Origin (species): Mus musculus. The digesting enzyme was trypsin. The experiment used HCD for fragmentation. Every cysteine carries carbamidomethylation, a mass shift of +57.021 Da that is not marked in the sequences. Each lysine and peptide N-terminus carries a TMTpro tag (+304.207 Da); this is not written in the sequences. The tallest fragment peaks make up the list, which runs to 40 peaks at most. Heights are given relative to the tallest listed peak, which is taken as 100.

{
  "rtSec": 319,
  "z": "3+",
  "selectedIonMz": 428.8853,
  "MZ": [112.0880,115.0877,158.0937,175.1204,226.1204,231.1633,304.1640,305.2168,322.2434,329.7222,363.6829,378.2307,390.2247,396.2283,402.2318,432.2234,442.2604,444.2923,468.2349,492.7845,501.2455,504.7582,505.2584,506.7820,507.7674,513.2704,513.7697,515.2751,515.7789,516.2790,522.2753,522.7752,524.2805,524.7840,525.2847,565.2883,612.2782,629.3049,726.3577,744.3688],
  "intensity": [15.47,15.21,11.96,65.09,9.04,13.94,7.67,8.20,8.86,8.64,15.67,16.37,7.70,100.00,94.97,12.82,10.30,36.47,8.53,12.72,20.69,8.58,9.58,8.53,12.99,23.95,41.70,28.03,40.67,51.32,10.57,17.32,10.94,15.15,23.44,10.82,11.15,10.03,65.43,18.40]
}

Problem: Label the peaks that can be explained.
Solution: 175.1204 = y1; 304.1640 = y2; 432.2234 = y3; 231.1633 = b1(2+); 158.0937 = y1-NH3; 501.2455 = y4-H3PO4; 629.3049 = y5-H3PO4; 726.3577 = y6-H3PO4; 363.6829 = y6-H3PO4(2+); 378.2307 = b4-H3PO4(2+); 442.2604 = b5-H3PO4(2+); 506.7820 = b6-H3PO4(2+); 396.2283 = precursor-H3PO4(3+); 112.0880 = Imm-R-NH3; 305.2168 = whole tag

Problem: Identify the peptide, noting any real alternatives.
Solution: RPQS[Phospho]QER, almost certain, 99%

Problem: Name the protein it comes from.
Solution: Microtubule-associated protein 6 (Map6, Q7TSJ2), residues 195 to 201.

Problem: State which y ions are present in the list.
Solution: y1, y2 and y3.

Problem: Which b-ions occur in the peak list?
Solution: b1.

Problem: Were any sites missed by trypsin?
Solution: No missed cleavages.